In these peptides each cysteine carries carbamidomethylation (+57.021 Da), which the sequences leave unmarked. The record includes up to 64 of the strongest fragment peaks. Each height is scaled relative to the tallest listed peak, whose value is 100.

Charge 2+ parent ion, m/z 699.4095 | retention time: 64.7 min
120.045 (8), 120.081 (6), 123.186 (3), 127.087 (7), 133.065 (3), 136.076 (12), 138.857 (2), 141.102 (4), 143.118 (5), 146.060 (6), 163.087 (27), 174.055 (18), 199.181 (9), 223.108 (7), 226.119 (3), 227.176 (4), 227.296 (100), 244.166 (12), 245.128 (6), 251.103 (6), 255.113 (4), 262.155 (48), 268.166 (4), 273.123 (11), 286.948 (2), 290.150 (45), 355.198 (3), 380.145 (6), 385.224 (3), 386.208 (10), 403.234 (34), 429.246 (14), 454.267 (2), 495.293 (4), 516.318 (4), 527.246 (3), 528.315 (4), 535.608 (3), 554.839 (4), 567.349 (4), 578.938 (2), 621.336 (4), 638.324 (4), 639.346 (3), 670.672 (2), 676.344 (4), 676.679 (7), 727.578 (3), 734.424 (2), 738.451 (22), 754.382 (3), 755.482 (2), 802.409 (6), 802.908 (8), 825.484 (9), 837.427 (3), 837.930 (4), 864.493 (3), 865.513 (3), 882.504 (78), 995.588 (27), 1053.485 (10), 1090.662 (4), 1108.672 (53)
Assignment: W[+3.9949]VLIGSPLVGQPK
Confidence in the match: 90%
Formula: C66H108N16O17
Theoretical neutral mass: 1396.8078 Da
Precursor mass error: -2.4 ppm
Explained intensity: 57%
Protein: Integrin alpha-1 (ITGA1, P56199)
Position in protein: 61-73
Precursor neutral mass: 1396.804 Da
Order taken from the database: W1-V2, P7-L8, G10-Q11, P12-K13
Peak annotations:
120.045 8 ?
120.081 6 ?
123.186 3 ?
127.087 7 ?
133.065 3 ?
136.076 12 ?
138.857 2 ?
141.102 4 ?
143.118 5 ?
146.060 6 ?
163.087 27 a(1)
174.055 18 ?
199.181 9 internal LI-28
223.108 7 ?
226.119 3 internal QP
227.176 4 internal LI
227.296 100 ?
244.166 12 y(2)
245.128 6 ?
251.103 6 ?
255.113 4 ?
262.155 48 a(2)
268.166 4 ?
273.123 11 ?
286.948 2 ?
290.150 45 b(2)
355.198 3 y(3)-17
380.145 6 ?
385.224 3 b(3)-18
386.208 10 ?
403.234 34 b(3)
429.246 14 y(4)
454.267 2 ?
495.293 4 internal PLVGQ
516.318 4 b(4)
527.246 3 ?
528.315 4 y(5)
535.608 3 ?
554.839 4 y(11)^2
567.349 4 ?
578.938 2 ?
621.336 4 ?
638.324 4 ?
639.346 3 ?
670.672 2 ?
676.344 4 ?
676.679 7 ?
727.578 3 ?
734.424 2 ?
738.451 22 y(7)
754.382 3 ?
755.482 2 ?
802.409 6 ?
802.908 8 ?
825.484 9 y(8)
837.427 3 ?
837.930 4 ?
864.493 3 y(9)-18
865.513 3 ?
882.504 78 y(9)
995.588 27 y(10)
1053.485 10 ?
1090.662 4 y(11)-18
1108.672 53 y(11)

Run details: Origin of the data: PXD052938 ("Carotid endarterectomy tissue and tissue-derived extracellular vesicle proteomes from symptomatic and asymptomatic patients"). Derived from Homo sapiens. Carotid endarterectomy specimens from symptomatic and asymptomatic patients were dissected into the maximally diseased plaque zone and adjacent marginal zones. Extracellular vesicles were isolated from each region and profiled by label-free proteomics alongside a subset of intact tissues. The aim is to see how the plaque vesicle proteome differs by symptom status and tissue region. Proteolysis: trypsin. Data were collected with HCD fragmentation on Orbitrap Exploris 480.